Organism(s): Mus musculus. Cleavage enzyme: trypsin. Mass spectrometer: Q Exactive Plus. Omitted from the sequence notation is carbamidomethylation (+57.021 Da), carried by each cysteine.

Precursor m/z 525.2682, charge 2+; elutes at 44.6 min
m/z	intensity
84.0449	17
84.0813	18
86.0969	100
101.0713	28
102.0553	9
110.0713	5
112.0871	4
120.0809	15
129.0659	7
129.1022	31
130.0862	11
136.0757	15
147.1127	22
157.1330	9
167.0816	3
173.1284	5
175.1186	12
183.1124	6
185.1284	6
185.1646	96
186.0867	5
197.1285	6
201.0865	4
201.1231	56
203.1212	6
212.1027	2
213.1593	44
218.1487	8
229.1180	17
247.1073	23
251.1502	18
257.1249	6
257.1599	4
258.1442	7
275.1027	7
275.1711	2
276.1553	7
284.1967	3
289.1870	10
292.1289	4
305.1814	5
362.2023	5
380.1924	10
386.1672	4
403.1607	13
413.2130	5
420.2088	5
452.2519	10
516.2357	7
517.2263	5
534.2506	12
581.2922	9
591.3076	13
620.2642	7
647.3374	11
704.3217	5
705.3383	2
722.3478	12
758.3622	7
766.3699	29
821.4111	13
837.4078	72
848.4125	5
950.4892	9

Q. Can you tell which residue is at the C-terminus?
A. The residue is lysine (K).

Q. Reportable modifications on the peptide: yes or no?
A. The answer is no.

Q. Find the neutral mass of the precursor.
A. Applying (m/z − 1.00728) × 2 yields 1048.522 Da.

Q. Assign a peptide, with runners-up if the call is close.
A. DIVMTQSQK
Confidence: 99%
Other contenders: none

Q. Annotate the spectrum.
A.
immonium Q-NH3: 84.04
immonium K-NH3: 84.08
immonium L/I: 86.10
immonium Q: 101.07
y1-H2O: 129.10
y1-NH3: 130.09
y1: 147.11
a2: 201.12
b2: 229.12
y2-H2O: 257.16
y2-NH3: 258.14
y2: 275.17
y3: 362.20
y5: 591.31
y6: 722.35
y7: 821.41

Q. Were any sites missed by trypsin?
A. No site was missed.

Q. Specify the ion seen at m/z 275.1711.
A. m/z 275.1711 corresponds to y2, i.e. the last 2 residues (QK), charge 1+.

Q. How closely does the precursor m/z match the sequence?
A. Calc. m/z 525.2684, error -0.4 ppm.

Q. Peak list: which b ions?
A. b2.